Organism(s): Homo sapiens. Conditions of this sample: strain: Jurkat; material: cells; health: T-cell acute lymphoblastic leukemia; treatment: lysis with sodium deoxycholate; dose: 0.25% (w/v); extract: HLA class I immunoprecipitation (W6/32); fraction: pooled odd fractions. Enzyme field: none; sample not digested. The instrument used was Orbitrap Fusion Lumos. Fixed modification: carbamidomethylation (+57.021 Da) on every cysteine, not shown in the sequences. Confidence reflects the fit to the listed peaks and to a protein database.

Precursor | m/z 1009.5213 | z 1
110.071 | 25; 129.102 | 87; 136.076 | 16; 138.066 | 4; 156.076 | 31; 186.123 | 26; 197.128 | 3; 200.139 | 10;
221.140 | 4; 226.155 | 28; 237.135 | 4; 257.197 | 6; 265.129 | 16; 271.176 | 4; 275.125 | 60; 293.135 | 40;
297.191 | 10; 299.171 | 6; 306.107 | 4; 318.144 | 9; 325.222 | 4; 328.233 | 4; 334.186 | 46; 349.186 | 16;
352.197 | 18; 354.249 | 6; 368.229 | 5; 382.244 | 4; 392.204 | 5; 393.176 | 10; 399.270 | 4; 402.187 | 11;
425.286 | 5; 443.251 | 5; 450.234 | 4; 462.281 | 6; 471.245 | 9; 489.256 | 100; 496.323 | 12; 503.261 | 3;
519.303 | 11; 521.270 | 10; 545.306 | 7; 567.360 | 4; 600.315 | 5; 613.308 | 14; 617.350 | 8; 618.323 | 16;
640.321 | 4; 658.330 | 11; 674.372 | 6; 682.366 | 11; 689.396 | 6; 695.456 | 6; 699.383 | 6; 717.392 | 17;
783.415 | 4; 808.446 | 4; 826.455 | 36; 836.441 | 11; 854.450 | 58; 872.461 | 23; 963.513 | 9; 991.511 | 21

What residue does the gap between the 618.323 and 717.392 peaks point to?
Measured gap 99.069 versus residue mass 99.068: a match to valine (V).

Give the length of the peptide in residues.
It contains 9 residues.

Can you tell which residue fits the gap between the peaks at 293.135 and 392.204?
A residue mass of 99.068, that of valine (V), matches the observed gap of 99.069.

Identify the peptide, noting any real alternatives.
ATYGKPVHH
ID confidence: 99%
Competing matches: none in contention

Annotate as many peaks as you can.
immonium H at 110.071; immonium Y at 136.076; y1-H2O at 138.066; y1 at 156.076; y2-H2O at 275.125; y2 at 293.135; internal KPV at 325.222; internal PVH at 334.186; internal YGK at 349.186; internal GKPV at 382.244; y3 at 392.204; b4 at 393.176; internal TYGK at 450.234; internal KPVH at 462.281; y4-H2O at 471.245; y4 at 489.256; b5-H2O at 503.261; b5 at 521.270; b6-H2O at 600.315; y5 at 617.350; b6 at 618.323; y6 at 674.372; a7 at 689.396; b7-H2O at 699.383; b7 at 717.392; a8 at 826.455; b8-H2O at 836.441; b8 at 854.450; precursor-H2O at 991.511

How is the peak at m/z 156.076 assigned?
Assignment for m/z 156.076: y1, i.e. the last residue (H), charge 1+.

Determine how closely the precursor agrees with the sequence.
Expected m/z 1009.5214; deviation -0.1 ppm.

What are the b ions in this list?
b4, b5, b6, b7 and b8.